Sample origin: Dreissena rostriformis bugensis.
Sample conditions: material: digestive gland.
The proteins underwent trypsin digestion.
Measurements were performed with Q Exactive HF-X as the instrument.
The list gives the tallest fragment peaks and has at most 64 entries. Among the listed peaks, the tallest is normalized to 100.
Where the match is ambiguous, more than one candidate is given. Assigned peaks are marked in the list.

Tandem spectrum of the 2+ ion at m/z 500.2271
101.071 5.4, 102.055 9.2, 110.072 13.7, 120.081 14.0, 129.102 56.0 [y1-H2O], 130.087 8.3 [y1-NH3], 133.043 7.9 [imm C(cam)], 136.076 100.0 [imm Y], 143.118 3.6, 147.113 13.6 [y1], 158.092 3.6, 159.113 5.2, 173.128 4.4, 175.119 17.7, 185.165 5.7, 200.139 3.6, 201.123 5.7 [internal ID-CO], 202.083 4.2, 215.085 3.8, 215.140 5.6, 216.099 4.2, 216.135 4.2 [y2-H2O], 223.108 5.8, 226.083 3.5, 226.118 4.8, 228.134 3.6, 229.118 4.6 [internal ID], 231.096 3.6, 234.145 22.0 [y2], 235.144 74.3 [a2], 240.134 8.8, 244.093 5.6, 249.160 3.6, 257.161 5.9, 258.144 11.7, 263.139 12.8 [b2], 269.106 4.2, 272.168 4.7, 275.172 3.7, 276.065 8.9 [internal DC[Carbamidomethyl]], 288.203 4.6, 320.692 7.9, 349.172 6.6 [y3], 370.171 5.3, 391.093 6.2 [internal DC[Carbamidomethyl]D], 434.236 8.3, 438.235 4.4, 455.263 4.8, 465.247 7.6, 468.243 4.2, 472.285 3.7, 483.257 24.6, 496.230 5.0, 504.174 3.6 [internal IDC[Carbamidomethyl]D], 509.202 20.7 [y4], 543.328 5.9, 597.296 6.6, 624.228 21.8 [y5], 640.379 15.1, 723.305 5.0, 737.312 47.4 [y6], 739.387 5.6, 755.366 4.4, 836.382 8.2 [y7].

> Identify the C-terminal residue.
K (lysine).

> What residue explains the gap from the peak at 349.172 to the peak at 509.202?
Difference 160.030, in line with cysteine (C) with carbamidomethylation (residue mass 160.031).

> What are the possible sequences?
YVIDC[Carbamidomethyl]DSK, probability 99%

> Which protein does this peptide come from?
Potassium channel tetramerisation-type BTB domain-containing protein (DPMN_020887, A0A9D4NLB4, Dreissena polymorpha), residues 70 to 77 (not unique: other genes encoding it, 1).

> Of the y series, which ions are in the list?
y1, y2, y3, y4, y5, y6 and y7.

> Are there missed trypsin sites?
Missed cleavages: none.